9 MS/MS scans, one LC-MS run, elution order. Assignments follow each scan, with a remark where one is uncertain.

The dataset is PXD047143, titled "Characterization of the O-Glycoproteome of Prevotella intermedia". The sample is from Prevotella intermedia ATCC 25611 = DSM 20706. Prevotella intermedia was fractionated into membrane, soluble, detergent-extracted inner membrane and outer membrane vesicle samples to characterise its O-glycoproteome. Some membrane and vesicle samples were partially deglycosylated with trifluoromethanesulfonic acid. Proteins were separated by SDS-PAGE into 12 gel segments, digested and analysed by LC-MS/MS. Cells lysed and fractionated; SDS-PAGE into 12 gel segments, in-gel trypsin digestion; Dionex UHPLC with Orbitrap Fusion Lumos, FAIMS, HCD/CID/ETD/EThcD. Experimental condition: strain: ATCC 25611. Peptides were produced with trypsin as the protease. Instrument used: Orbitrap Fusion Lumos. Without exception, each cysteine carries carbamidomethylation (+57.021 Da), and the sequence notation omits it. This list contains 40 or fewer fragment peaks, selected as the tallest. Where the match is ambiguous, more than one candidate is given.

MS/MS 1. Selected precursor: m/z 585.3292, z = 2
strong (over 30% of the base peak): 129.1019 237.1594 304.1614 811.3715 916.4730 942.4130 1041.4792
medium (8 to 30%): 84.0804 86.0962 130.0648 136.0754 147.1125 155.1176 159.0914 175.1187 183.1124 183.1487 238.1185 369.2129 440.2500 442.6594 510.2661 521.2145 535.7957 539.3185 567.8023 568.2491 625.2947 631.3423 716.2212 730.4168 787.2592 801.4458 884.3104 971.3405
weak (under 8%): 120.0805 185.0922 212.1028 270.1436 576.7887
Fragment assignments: 84.08 (immonium K-NH3) | 86.10 (immonium L/I) | 175.12 (y1) | 237.16 (b2-NH3) | 304.16 (y2) | 369.21 (b3) | 440.25 (b4) | 539.32 (b5) | 631.34 (y5) | 801.45 (y7) | 916.47 (y8)
Peptide matches: {"[Delta:H(2)C(2)]-VKDAVIVDER": 0.75}

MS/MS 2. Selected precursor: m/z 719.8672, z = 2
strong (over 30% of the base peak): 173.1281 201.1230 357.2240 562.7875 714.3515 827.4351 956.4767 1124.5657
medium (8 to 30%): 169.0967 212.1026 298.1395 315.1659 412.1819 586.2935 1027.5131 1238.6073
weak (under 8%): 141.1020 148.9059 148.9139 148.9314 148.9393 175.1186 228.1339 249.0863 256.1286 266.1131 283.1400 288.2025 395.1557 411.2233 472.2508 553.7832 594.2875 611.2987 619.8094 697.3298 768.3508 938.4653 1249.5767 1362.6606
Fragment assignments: 141.10 (internal PA-CO) | 169.10 (internal PA) | 173.13 (a2) | 175.12 (y1) | 201.12 (b2) | 212.10 (internal NP) | 228.13 (internal IN) | 283.14 (internal NPA) | 288.20 (y2) | 298.14 (b3-NH3) | 315.17 (b3) | 357.22 (y3) | 411.22 (internal PAEI) | 412.18 (internal NPAE) | 472.25 (y4) | 553.78 (y10-H2O^2) | 562.79 (y10^2) | 586.29 (y5) | 594.29 (b6-H2O) | 611.30 (y11-NH3^2) | 619.81 (y11^2) | 697.33 (y6-NH3) | 714.35 (y6) | 827.44 (y7) | 938.47 (y8-H2O) | 956.48 (y8) | 1027.51 (y9) | 1124.57 (y10) | 1238.61 (y11)
Peptide matches: {"SINPAEIQNDS[Dehydrated]LR": 0.85}

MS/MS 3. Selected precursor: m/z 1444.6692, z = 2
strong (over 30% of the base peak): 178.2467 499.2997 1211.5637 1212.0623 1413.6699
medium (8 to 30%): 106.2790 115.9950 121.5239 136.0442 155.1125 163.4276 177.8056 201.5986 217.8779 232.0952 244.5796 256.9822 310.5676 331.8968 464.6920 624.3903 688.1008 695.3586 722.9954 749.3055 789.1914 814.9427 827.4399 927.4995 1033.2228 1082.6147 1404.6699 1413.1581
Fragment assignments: 499.30 (y5) | 749.31 (b15-NH3^2) | 827.44 (y9) | 1082.61 (y12)
Peptide matches: {"AGDTVQ[Deamidated]AEVAADTM[Oxidation]HYEGVVAAADGPGIR": 0.50}

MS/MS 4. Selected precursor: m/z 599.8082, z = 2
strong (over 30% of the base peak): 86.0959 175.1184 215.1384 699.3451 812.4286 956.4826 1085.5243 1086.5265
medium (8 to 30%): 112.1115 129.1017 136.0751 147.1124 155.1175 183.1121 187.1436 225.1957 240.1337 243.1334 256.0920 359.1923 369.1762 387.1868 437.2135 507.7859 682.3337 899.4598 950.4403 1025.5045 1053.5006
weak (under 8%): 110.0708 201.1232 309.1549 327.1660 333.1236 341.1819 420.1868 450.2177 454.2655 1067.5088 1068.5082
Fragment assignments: 86.10 (immonium L/I) | 136.08 (immonium Y) | 175.12 (y1) | 183.11 (internal SI-H2O) | 201.12 (internal SI) | 215.14 (a2) | 243.13 (b2) | 359.19 (a4) | 369.18 (b4-H2O) | 387.19 (b4) | 420.19 (y3-NH3) | 437.21 (y3) | 699.35 (y5) | 812.43 (y6) | 899.46 (y7) | 956.48 (y8) | 1067.51 (y9-H2O) | 1068.51 (y9-H2O+i) | 1085.52 (y9) | 1086.53 (y9+i)
Peptide matches: {"LT[Formyl]GSIVYFDR": 0.85}

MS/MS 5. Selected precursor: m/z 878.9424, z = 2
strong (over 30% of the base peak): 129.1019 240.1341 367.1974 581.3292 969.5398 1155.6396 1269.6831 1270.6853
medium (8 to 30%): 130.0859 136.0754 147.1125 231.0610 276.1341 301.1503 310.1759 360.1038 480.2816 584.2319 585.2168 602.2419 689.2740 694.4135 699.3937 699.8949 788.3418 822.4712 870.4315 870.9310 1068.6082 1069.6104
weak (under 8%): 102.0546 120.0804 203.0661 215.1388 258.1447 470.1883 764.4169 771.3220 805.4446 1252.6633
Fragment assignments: 102.05 (immonium E) | 120.08 (immonium F) | 129.10 (y1-H2O) | 130.09 (y1-NH3) | 136.08 (immonium Y) | 147.11 (y1) | 203.07 (a2) | 215.14 (internal IT) | 231.06 (b2) | 240.13 (internal EK-H2O) | 258.14 (internal EK) | 276.13 (internal FQ) | 301.15 (internal NSV) | 310.18 (y2) | 360.10 (b3) | 367.20 (y3) | 470.19 (b4-H2O) | 480.28 (y4) | 581.33 (y5) | 584.23 (b5-H2O) | 585.22 (b5-NH3) | 602.24 (b5) | 689.27 (b6) | 694.41 (y6) | 699.39 (y12^2) | 699.89 (y12^2+i) | 771.32 (b7-NH3) | 788.34 (b7) | 805.44 (y7-NH3) | 822.47 (y7) | 870.43 (precursor-NH3^2) | 870.93 (precursor-NH3^2+i) | 969.54 (y8) | 1068.61 (y9) | 1069.61 (y9+i) | 1155.64 (y10) | 1252.66 (y11-NH3) | 1269.68 (y11) | 1270.69 (y11+i)
Peptide matches: {"DDEKNSVFQITLGYK": 0.99}

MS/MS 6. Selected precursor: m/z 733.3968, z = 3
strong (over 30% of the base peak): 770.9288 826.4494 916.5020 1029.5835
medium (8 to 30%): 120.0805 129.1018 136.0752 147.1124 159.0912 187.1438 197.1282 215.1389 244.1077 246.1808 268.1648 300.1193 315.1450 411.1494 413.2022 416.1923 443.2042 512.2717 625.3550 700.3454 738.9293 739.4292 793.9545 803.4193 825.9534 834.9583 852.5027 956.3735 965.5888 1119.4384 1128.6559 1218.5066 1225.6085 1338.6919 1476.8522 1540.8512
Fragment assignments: 129.10 (y1-H2O) | 147.11 (y1) | 159.09 (immonium W) | 187.14 (a2) | 197.13 (b2-H2O) | 215.14 (b2) | 244.11 (internal GW) | 268.16 (b3-H2O) | 300.12 (internal PSD) | 315.15 (internal WQ) | 413.20 (internal PSDL) | 416.19 (internal TAGW) | 443.20 (internal AGWQ) | 512.27 (internal PSDLV) | 625.36 (internal PSDLVI) | 738.93 (y15-CH4SO^2) | 739.43 (y15-CH4SO^2+i) | 770.93 (y15^2) | 803.42 (y8) | 825.95 (y16-H2O^2) | 826.45 (y16-NH3^2) | 834.96 (y16^2) | 852.50 (y9-CH4SO) | 916.50 (y9) | 965.59 (y10-CH4SO) | 1029.58 (y10) | 1128.66 (y11) | 1476.85 (y15-CH4SO) | 1540.85 (y15)
Peptide matches: {"ITAGWQPSDLVIIAGRPAM[Oxidation]GK isolated at M+1": 0.85}

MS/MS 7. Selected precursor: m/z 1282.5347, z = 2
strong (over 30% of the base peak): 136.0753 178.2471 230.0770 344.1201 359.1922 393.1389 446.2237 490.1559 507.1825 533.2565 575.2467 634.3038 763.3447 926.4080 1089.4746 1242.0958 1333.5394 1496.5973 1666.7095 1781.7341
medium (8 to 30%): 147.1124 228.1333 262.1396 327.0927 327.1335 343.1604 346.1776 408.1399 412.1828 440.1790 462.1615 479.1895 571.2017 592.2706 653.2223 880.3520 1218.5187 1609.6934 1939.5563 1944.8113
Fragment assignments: -
Peptide matches: no confident match

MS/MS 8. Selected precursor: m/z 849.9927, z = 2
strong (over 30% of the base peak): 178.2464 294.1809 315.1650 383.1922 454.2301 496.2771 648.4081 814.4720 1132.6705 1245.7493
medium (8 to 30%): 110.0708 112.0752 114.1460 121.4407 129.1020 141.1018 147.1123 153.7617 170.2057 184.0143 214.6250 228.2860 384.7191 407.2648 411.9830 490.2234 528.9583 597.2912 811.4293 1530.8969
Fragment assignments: 129.10 (y1-H2O) | 141.10 (a2) | 147.11 (y1) | 294.18 (y2) | 315.17 (internal SVQ) | 383.19 (internal PEK[Formyl]) | 407.26 (y3) | 454.23 (b4) | 496.28 (internal PEK[Formyl]L) | 648.41 (y6) | 814.47 (y15^2) | 1132.67 (y11) | 1245.75 (y12) | 1530.90 (y14)
Peptide matches: {"APEK[Formyl]LGSVQIGALLFK": 0.85}

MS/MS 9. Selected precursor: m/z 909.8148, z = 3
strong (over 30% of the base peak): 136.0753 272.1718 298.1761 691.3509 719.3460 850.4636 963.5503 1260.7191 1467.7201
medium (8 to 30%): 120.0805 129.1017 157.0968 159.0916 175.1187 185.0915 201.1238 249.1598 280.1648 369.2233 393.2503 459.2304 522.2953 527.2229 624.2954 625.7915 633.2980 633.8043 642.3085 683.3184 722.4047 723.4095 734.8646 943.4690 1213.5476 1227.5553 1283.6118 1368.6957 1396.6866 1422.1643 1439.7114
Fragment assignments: -
Peptide matches: unidentified